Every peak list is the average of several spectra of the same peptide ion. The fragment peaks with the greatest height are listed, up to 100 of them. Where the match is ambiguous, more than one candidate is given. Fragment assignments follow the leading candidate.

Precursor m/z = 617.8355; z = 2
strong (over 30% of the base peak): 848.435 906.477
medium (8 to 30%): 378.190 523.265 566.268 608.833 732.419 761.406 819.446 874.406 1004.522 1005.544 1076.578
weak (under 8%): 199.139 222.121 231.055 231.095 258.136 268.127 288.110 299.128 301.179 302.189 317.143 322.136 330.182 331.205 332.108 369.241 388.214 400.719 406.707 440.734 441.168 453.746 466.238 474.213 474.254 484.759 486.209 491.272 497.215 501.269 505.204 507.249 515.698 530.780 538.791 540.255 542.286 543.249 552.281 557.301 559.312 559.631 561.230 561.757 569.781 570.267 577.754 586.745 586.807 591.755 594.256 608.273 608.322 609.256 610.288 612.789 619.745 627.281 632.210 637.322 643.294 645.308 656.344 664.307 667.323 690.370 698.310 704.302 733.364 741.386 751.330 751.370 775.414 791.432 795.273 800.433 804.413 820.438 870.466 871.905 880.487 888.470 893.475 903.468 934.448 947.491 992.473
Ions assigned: 378.19 [y4]; 491.27 [y5 +I]; 732.42 [y7 +LQ]; 819.45 [y8 +S]; 906.48 [y9 +S]; 453.75 [y9^2]; 1005.54 [y10 +V]; 1076.58 [y11 +A]; 538.79 [y11^2]; 474.25 [y5-17]; 888.47 [y9-18]; 608.83 [parent-18^2]; 258.14 [internal-AVS]; 820.44 [y8 iso1]
Leading candidate: GTAVSSLQISSGK [99%]
Molecular formula: C51H91N15O20
Intensity explained: 32%
Backbone bonds with an ion: 7 of 12

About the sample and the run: Material from Zea mays was analysed. These are CID spectra.